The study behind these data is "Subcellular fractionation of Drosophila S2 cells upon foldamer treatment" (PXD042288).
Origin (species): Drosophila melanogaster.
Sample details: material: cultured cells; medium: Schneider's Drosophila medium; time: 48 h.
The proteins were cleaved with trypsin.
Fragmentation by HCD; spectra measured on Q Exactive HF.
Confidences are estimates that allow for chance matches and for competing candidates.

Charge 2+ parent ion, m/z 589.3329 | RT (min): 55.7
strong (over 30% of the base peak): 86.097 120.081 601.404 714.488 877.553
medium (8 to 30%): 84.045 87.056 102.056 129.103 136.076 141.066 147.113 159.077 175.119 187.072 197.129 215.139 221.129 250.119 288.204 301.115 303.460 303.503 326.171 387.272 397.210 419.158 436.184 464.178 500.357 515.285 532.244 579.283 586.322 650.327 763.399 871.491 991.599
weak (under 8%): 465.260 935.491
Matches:
  GENYLTIVLR [almost certain, 99%]
Formula: C53H88N14O16; Precursor error: +0.8 ppm; Cleavages seen: 8 of 9; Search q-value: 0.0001; Taxon: Drosophila melanogaster; Stretches of unproven order: G1-E2
Peak identities:
84.05 Imm-E-18
86.10 Imm-L/I
87.06 Imm-N
102.06 Imm-E
136.08 Imm-Y
159.08 a2
175.12 y1
187.07 b2
197.13 LT-18 internal
215.14 LT internal
288.20 y2
301.12 b3
387.27 y3
436.18 a4
464.18 b4
500.36 y4
601.40 y5
714.49 y6
877.55 y7
991.60 y8